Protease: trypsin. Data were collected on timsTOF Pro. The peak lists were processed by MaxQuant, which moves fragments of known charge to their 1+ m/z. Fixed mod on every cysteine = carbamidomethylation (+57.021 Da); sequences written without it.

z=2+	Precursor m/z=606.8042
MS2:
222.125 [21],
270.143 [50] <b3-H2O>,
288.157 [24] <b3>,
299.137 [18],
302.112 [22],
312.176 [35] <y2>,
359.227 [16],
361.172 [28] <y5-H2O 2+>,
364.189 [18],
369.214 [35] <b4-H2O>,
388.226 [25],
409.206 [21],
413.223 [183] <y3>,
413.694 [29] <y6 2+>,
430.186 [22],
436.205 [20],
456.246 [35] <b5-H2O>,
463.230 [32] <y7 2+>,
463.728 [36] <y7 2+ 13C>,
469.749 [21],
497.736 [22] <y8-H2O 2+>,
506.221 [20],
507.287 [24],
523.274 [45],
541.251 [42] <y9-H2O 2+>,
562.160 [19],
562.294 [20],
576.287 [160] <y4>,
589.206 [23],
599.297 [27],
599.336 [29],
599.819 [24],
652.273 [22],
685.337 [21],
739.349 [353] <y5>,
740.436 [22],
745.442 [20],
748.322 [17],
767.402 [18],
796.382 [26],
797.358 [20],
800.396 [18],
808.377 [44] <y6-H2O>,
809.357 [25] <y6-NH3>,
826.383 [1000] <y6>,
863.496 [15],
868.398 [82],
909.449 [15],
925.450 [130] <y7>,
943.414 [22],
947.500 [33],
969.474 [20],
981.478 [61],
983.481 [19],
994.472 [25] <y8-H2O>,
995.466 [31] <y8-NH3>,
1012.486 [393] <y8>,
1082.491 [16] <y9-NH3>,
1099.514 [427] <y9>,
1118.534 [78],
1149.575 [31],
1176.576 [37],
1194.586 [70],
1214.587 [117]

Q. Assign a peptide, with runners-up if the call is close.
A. ISSVSYYTHR
Match confidence: high

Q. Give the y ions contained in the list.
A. y2, y3, y4, y5, y6, y7, y8 and y9.

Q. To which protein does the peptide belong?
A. Ubiquitin carboxyl-terminal hydrolase 9X (Usp9x, P70398), residues 362 to 371.

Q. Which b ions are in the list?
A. b3.